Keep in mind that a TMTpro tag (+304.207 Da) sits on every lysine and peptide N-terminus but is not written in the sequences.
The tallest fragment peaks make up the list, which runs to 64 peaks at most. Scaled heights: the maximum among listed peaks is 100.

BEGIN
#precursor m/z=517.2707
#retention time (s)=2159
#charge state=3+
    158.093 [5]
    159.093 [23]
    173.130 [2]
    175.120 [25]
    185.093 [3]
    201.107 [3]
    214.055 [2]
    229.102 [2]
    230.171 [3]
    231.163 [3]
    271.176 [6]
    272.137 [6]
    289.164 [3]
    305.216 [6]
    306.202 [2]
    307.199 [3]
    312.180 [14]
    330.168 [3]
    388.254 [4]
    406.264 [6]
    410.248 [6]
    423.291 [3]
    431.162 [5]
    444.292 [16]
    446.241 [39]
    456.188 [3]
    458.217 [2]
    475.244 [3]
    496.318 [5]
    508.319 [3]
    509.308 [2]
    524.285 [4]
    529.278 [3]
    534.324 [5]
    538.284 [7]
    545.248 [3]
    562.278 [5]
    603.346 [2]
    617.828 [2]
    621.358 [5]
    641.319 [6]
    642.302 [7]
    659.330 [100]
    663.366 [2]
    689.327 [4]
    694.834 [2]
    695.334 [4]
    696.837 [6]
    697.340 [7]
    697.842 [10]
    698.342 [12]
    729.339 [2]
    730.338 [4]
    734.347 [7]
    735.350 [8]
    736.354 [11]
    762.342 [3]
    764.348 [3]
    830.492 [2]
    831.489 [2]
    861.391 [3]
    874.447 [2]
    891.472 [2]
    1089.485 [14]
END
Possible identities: {"RPMSDPSWNR": 0.99}
Theoretical neutral mass: 1548.7792 Da | Share of listed intensity explained: 61% | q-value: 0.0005 | Neutral mass: 1548.790 Da | Residues the ladder does not order: P2-M3, S4-D5
Ion assignments: y5 (659.33); b5++ (446.24); y1 (175.12); imm W (159.09); y9 (1089.49); b7++ (538.28); y5-NH3 (642.30); y2-NH3 (272.14); b2-NH3++ (271.18); y5-H2O (641.32); cleaved tag (305.22); internal PMSD (431.16); y1-NH3 (158.09); y4 (562.28); b1++ (231.16); y7 (861.39); y3 (475.24); y5++ (330.17); internal PM-CO (201.11); y2 (289.16); internal PS (185.09); b7-H2O++ (529.28); y9++ (545.25); b5-NH3 (874.45); internal PM (229.10); b5 (891.47); y3-NH3 (458.22)

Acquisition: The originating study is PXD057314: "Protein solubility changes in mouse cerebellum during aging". The sample derives from Mus musculus. Sample details: run type: fraction series; material: cerebellum; fraction: 64. Proteins were cut into peptides with trypsin. Instrument: Orbitrap Exploris 480 (fragmentation by HCD).